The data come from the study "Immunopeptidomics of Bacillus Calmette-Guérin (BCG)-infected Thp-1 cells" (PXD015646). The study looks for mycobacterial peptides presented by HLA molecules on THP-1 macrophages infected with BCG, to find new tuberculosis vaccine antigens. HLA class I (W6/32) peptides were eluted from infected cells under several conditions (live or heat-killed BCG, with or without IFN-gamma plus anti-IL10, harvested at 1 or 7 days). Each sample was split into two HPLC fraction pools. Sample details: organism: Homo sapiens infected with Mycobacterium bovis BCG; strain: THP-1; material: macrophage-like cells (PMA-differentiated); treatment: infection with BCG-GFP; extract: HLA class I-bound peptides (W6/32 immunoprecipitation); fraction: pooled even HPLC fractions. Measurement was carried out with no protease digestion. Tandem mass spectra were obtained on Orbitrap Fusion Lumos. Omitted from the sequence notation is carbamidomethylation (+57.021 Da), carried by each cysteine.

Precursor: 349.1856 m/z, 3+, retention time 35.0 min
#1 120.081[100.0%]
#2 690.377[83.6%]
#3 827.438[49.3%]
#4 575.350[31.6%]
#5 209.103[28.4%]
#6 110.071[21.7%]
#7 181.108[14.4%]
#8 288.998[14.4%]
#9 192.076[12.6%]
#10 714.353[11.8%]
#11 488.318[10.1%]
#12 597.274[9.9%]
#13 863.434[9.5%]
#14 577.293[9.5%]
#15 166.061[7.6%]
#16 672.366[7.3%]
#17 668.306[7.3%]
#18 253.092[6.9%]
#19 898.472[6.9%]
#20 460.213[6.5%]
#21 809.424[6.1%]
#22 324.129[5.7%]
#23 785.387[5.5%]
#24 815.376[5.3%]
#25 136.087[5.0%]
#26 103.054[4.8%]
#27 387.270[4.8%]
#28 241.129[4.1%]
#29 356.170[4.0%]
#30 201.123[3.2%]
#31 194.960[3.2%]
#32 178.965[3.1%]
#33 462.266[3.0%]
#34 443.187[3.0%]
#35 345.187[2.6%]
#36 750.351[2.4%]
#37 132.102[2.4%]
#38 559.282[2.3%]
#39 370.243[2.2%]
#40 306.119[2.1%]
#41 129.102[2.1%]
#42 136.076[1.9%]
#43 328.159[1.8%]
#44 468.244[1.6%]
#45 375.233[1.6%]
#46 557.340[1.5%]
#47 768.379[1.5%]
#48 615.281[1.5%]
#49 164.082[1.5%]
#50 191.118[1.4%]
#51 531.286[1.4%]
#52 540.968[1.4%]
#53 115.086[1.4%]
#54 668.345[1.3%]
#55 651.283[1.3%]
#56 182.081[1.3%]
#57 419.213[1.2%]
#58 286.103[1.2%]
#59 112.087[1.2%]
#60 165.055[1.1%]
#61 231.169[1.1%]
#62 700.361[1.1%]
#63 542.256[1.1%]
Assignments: 110.071 imm H | 112.087 imm R-NH3 | 120.081 imm F | 132.102 y1 | 181.108 AH-CO internal | 191.118 a2 | 209.103 AH internal | 231.169 y2 | 253.092 HD internal | 324.129 AHD internal | 345.187 STR internal | 356.170 b3 | 370.243 y3-NH3 | 387.270 y3 | 460.213 DSTR internal | 488.318 y4 | 557.340 y5-H2O | 575.350 y5 | 672.366 y6-H2O | 690.377 y6 | 809.424 y7-H2O | 815.376 b7 | 827.438 y7 | 898.472 y8
Possible sequences:
* FAHDSTRVI, near certain, 99%
Elemental formula: C46H72N14O14
Monoisotopic mass: 1044.5352 Da
Error: -0.3 ppm
Bonds covered: 8 of 8
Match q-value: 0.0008
Protein match: Pumilio homolog 3 (PUM3, Q15397)
Observed mass: 1044.535 Da